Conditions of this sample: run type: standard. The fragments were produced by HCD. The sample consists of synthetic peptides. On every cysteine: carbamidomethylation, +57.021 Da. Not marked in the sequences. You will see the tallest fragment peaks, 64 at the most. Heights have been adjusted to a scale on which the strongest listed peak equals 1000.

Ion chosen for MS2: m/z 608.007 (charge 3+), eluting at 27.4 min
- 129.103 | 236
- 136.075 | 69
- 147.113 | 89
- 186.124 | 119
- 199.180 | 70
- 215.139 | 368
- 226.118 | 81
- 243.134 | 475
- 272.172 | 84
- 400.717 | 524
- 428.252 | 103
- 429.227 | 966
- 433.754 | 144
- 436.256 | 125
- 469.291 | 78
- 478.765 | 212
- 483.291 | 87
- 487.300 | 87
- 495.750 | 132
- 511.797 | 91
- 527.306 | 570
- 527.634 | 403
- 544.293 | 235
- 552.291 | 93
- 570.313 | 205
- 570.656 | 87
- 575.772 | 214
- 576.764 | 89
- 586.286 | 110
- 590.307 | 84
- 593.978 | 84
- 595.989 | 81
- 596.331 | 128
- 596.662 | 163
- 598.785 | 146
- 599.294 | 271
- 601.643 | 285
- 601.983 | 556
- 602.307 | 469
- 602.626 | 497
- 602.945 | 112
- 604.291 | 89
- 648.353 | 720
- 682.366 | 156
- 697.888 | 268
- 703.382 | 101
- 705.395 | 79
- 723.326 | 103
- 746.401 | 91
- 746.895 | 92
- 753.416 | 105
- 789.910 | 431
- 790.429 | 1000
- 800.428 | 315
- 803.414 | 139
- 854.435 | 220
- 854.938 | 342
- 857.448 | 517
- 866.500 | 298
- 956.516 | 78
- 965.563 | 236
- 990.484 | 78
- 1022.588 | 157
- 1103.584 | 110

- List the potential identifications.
    LEGKVPELVGPSESKPR [very high, 99%]

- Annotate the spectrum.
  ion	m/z
int. GK	186.124
a2	215.139
b2	243.134
y2	272.172
y7(2+)	400.717
b4	428.252
y8(2+)	429.227
b8(2+)	433.754
y4-H2O	469.291
y9(2+)	478.765
b9(2+)	483.291
y4	487.300
b10(2+)	511.797
y16(3+)	570.313
y12(2+)	648.353
y13(2+)	697.888
y6	703.382
b7	753.416
y7	800.428
y8	857.448
b8	866.500
y9	956.516
b9	965.563
b10	1022.588